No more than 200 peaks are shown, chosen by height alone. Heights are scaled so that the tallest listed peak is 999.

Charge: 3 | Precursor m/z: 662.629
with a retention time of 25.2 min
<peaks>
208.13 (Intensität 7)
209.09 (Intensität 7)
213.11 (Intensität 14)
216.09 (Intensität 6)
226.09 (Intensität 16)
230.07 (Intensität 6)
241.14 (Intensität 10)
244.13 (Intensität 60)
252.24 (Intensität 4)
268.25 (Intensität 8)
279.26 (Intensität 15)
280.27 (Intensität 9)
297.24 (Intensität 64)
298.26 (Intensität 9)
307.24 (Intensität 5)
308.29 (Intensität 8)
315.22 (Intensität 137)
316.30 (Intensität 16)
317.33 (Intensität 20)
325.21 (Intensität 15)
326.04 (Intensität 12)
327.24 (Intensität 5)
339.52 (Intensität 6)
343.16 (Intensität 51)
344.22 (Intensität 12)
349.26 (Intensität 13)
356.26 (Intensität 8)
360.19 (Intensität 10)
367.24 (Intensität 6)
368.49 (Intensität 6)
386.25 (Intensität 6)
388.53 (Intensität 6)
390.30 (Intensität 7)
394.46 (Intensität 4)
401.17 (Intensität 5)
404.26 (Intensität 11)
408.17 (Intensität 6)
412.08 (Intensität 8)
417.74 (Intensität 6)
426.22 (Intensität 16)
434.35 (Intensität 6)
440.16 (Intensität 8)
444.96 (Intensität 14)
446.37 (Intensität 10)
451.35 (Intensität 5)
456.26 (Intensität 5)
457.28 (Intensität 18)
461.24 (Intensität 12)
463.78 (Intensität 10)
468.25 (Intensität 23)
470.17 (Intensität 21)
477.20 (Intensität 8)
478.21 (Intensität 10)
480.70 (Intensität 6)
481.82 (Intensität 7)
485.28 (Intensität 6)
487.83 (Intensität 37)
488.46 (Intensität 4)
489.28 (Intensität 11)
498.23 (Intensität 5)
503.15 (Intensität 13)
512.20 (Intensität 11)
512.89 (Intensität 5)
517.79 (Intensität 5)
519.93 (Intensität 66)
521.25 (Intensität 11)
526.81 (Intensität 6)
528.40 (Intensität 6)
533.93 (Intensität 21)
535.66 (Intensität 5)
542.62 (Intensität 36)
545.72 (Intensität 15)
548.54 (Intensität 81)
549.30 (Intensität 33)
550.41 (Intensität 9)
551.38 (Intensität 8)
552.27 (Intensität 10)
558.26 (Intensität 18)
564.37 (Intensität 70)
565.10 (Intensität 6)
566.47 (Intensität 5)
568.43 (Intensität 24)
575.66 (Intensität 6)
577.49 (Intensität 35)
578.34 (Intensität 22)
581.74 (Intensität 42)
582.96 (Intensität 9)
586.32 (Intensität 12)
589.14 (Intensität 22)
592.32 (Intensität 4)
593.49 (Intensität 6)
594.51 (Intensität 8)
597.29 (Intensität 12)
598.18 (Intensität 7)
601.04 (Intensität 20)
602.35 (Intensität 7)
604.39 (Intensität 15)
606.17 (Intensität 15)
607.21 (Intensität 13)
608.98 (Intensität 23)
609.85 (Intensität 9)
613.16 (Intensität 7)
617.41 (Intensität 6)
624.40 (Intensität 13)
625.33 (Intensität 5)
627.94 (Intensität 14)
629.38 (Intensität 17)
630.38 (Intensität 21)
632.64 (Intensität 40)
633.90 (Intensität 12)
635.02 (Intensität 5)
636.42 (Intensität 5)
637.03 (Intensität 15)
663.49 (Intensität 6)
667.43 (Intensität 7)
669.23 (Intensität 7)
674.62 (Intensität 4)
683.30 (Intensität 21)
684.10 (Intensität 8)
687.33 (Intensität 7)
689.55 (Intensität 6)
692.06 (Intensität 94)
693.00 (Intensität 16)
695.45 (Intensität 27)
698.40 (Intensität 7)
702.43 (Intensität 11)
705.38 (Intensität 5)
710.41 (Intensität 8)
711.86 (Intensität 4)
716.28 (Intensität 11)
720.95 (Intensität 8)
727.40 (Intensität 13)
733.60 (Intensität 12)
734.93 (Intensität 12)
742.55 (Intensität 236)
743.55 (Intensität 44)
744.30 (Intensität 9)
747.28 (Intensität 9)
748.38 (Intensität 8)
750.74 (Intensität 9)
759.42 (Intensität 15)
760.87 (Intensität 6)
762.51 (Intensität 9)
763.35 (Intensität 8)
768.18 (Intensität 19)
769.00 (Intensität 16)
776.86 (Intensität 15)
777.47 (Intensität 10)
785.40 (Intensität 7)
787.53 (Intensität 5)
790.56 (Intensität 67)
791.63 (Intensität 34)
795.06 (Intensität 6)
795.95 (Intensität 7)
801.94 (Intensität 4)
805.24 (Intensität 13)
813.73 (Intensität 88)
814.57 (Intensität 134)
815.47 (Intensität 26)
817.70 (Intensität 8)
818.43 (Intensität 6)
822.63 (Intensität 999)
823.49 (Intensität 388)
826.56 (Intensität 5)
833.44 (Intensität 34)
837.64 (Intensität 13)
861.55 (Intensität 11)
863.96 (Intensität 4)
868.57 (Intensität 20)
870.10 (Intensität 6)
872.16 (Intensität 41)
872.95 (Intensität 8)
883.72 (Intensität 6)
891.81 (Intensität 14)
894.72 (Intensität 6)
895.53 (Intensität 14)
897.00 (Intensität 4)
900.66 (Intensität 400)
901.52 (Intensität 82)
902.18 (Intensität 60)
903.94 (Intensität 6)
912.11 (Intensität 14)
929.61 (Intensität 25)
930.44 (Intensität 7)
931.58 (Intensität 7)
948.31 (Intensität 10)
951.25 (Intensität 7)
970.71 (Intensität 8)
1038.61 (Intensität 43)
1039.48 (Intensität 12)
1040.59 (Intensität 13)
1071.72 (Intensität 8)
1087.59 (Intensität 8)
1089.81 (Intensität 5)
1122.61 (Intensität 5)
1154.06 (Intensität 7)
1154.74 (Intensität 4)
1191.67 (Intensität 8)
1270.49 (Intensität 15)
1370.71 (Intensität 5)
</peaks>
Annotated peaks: [(695.45, "y5"), (1038.61, "y8"), (519.93, "y8++"), (577.49, "y9++"), (692.06, "y11++"), (742.55, "y12++"), (822.63, "y13++"), (548.54, "y13+++"), (872.16, "y14++"), (900.66, "y15++"), (244.13, "b3"), (343.16, "b4"), (833.44, "b8"), (568.43, "y9-H2O++"), (315.22, "a4"), (813.73, "y13-H2O++ or y13-NH3++"), (1039.48, "y8 iso1")]
Candidate: GEGVC(cam)TTQN(deam)SQQC(cam)M(ox)LKK (prob. 0.65); alternatively GEGVC(cam)TTQNSQ(deam)QC(cam)M(ox)LKK (prob. 0.20); alternatively GEGVC(cam)TTQNSQQ(deam)C(cam)M(ox)LKK (prob. 0.15)
The peaks do not settle the modification site.
Protein: Acrosomal vesicle protein 1 (ACRV1, D3K5J6)
Protein's organism: Sus scrofa

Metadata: Origin (species): Sus scrofa domesticus. Sample details: strain: Pietrain; material: ejaculated spermatozoa; health: mature fertile; fraction: gel band 17; extract: SDS extraction, SDS-PAGE in-gel tryptic digest. Peptides were generated by digestion with trypsin. Recorded with CID fragmentation (instrument: LTQ Orbitrap Velos). Fragment masses are of low resolution, good to about 0.5 m/z.